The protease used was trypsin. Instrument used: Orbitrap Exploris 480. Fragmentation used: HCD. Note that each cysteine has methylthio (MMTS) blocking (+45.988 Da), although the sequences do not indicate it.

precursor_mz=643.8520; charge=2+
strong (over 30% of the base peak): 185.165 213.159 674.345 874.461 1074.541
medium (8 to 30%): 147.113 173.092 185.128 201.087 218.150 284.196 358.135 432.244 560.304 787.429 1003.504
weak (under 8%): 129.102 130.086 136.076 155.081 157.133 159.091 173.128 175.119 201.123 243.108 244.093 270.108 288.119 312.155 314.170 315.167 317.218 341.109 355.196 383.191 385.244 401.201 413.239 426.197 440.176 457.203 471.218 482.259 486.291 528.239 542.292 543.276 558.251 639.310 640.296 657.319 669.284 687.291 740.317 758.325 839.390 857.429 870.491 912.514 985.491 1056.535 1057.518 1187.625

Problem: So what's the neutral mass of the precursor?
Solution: With 1.00728 as the proton mass, (m/z − 1.00728) × 2 = 1285.689 Da.

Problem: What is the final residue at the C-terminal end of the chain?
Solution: K, lysine.

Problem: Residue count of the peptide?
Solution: 12 residues long.

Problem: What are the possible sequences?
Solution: VLAESINQDVAK, 99%

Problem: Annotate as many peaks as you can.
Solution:
| m/z | ion |
|---|---|
| 129.102 | y_1-H2O |
| 130.086 | y_1-NH3 |
| 147.113 | y_1 |
| 157.133 | internal-LA-CO |
| 173.092 | internal-AE-CO |
| 185.128 | internal-LA |
| 185.165 | a_2 |
| 201.087 | internal-AE |
| 201.123 | y_2-NH3 |
| 213.159 | b_2 |
| 218.150 | y_2 |
| 243.108 | internal-NQ |
| 244.093 | internal-QD |
| 270.108 | internal-AES-H2O |
| 284.196 | b_3 |
| 288.119 | internal-AES |
| 314.170 | internal-LAE |
| 315.167 | internal-SIN |
| 317.218 | y_3 |
| 358.135 | internal-NQD |
| 385.244 | a_4 |
| 401.201 | internal-LAES |
| 413.239 | b_4 |
| 432.244 | y_4 |
| 457.203 | internal-NQDV |
| 471.218 | internal-INQD |
| 482.259 | b_5-H2O |
| 542.292 | y_5-H2O |
| 543.276 | y_5-NH3 |
| 560.304 | y_5 |
| 657.319 | y_6-NH3 |
| 674.345 | y_6 |
| 787.429 | y_7 |
| 857.429 | y_8-NH3 |
| 874.461 | y_8 |
| 985.491 | y_9-H2O |
| 1003.504 | y_9 |
| 1056.535 | y_10-H2O |
| 1057.518 | y_10-NH3 |
| 1074.541 | y_10 |
| 1187.625 | y_11 |

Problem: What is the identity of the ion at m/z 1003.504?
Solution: m/z 1003.504 is labelled y_9, which refers to the last 9 residues (ESINQDVAK), charge 1+.

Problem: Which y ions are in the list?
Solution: y1, y2, y3, y4, y5, y6, y7, y8, y9, y10 and y11.

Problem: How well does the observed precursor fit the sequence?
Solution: A theoretical m/z of 643.8512 puts the error at +1.3 ppm.

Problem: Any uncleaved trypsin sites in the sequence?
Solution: No.